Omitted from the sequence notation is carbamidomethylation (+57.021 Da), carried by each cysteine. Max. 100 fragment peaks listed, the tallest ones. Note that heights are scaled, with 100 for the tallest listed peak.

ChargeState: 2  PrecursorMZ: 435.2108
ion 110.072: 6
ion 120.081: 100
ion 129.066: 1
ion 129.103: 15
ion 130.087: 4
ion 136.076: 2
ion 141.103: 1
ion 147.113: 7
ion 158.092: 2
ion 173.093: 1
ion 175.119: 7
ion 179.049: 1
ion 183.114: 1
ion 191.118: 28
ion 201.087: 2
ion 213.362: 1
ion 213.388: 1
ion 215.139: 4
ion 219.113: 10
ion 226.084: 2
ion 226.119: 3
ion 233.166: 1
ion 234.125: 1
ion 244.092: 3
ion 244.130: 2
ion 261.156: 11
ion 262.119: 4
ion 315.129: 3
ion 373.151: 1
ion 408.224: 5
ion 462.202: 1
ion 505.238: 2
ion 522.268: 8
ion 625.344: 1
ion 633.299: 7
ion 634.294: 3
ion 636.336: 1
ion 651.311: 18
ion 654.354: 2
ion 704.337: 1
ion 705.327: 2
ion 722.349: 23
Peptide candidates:
#1 FAENFNK | 0.99
Monoisotopic mass: 868.4079 Da
Precursor error: -1.0 ppm
Bond coverage: 6 of 6
Measured neutral mass: 868.407 Da
Ions assigned:
F immonium 120.08
a2+ 191.12
y6+ 722.35
y5+ 651.31
y1-H2O+ 129.10
y2+ 261.16
b2+ 219.11
y4+ 522.27
y1+ 147.11
y5-H2O+ 633.30
y3+ 408.22
y1-NH3+ 130.09
internal NF 262.12
internal AEN 315.13
internal EN 244.09
y2-NH3+ 244.13
internal AE 201.09
y6-NH3+ 705.33
y4-NH3+ 505.24
internal EN-H2O 226.08
internal NF-CO 234.13
internal AE-CO 173.09
b4+ 462.20
y6-H2O+ 704.34

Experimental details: The sample was taken from Danio rerio. Label-free proteomics of the zebrafish gastrointestinal tract to identify proteins underlying sexual dimorphism in digestion, absorption and drug metabolism. Sample conditions: material: gastrointestinal tract. Peptides were produced with trypsin as the protease. Instrument: Q Exactive HF, HCD.